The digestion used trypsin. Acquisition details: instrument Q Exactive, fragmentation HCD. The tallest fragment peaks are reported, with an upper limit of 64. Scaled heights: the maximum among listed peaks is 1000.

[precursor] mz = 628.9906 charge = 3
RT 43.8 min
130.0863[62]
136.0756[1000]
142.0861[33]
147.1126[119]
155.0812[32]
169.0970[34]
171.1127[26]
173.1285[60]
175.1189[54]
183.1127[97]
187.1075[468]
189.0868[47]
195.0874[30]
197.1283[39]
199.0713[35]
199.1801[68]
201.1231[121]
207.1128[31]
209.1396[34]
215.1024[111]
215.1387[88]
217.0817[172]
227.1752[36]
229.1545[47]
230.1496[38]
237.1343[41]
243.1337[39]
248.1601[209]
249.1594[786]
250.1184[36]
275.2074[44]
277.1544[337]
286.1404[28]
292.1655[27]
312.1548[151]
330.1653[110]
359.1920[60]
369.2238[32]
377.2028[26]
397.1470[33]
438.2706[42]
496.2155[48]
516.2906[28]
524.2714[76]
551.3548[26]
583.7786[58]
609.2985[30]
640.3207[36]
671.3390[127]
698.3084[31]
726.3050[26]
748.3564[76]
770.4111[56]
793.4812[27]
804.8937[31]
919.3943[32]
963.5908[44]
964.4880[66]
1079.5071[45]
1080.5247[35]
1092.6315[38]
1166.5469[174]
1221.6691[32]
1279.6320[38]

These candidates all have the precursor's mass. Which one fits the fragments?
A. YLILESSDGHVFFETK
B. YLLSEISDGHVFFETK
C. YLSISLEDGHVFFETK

Option B: YLLSEISDGHVFFETK. Count the b and y ions that match: 13 for A, 15 for B and 10 for C.

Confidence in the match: 90%
Labelled peaks: y1 at 147.1126; y2 at 248.1601; y3 at 377.2028; y4 at 524.2714; y5 at 671.3390; y6 at 770.4111; y8 at 964.4880; y9 at 1079.5071; y10 at 1166.5469; y10(2+) at 583.7786; y11 at 1279.6320; y11(2+) at 640.3207; y13(2+) at 748.3564; y14(2+) at 804.8937; b2 at 277.1544; y1-17 at 130.0863; y2-18 at 230.1496; y3-18 at 359.1920; a2 at 249.1594; internal LS-28 at 173.1285; internal LS-18 at 183.1127; internal SE-28 at 189.0868; internal GH at 195.0874; internal SE-18 at 199.0713; internal LL-28 at 199.1801; internal LS at 201.1231; internal HV-28 at 209.1396; internal EI-28 at 215.1387; internal SE at 217.0817; internal LL at 227.1752; internal HV at 237.1343; internal EI at 243.1337; internal LSE-18 at 312.1548; internal LSE at 330.1653; internal SDGH at 397.1470; immonium Y at 136.0756